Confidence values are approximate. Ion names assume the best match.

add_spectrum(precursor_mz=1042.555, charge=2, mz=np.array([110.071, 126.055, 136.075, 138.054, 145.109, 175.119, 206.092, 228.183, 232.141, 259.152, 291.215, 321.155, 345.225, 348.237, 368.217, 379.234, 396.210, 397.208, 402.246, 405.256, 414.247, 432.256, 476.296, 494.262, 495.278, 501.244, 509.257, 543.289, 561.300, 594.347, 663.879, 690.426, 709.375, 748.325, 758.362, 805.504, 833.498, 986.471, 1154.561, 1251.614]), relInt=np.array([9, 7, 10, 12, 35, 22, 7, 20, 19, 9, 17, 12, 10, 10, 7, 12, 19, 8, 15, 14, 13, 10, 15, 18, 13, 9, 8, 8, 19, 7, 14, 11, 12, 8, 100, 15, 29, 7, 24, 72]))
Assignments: y1+ = 175.12, y3+ = 501.24, y5+ = 758.36, y7+ = 986.47, y9+ = 1154.56, y10+ = 1251.61, b1+ = 232.14, b2+ = 345.23, b3+ = 432.26, b4+ = 561.30, b5+ = 833.50, b10++ = 663.88, y2-NH3+ = 321.16, b3-H2O+ = 414.25, b4-H2O+ = 543.29, a5+ = 805.50, PPAI internal = 379.23, PAID internal = 397.21, EK(+144.10) internal = 402.25, PPAID internal = 494.26, Imm-Y = 136.08, cleaved tag = 145.11
Likeliest peptide: (+144.10)-SLSEK(+144.10)PPAIDWAYYR
How sure: 99%
Competing matches: none
Molecular formula: C92[13C]6H146N22[15N]2O26; Monoisotopic mass: 2083.0982 Da; Intensity explained: 70%; Source protein: ATP synthase peripheral stalk subunit d, mitochondrial (Atp5pd, Q9DCX2); Location: 44-58; Species: Mus musculus; Precursor neutral mass: 2083.095 Da; Cleavage: one end was not made by the enzyme; Stretches of unproven order: P7-A8, I9-D10, W11-A12

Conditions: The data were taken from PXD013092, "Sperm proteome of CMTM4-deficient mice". The analysed material came from Mus musculus. Sample conditions: material: sperm; itraq mix: Cmtm4 knockout and wild type. The enzyme used for digestion was trypsin. For these measurements the instrument was Q Exactive.